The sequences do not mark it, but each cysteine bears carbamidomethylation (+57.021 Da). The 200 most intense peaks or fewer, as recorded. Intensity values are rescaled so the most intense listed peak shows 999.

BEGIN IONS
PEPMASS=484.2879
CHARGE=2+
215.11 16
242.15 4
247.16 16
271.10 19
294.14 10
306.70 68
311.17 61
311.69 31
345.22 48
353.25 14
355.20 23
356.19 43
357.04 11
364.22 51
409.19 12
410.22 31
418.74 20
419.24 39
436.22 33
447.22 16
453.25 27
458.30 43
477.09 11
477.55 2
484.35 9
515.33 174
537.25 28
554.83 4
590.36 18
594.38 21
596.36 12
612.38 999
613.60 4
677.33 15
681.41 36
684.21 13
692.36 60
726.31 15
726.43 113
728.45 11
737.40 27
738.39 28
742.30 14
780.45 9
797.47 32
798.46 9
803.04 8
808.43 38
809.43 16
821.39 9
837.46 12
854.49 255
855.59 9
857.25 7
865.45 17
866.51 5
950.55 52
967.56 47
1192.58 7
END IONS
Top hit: LGANPGLVAR (confidence 0.99)
Modifications: none
Monoisotopic mass: 966.5611 Da
Protein match: Lipopolysaccharide-binding protein (LBP, P18428)
Protein's organism: Homo sapiens
Precursor neutral mass: 966.561 Da
Termini: one end was not made by the enzyme
Stretches of unproven order: V8-R10
Annotation: 345.22: y3, 458.30: y4, 515.33: y5, 612.38: y6, 306.70: y6(2+), 726.43: y7, 797.47: y8, 854.49: y9, 242.15: b3, 356.19: b4, 453.25: b5, 355.20: y7-17(2+), 780.45: y8-17, 837.46: y9-17, 419.24: y9-17(2+), 436.22: b5-17, 967.56: precursor

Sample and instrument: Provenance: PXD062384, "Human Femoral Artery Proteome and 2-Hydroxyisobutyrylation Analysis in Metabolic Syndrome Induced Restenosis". The material is from Homo sapiens. Digest: trypsin. Which instrument? timsTOF Pro. Processing: isotope clusters collapsed and converted to charge 1; other peaks left as measured.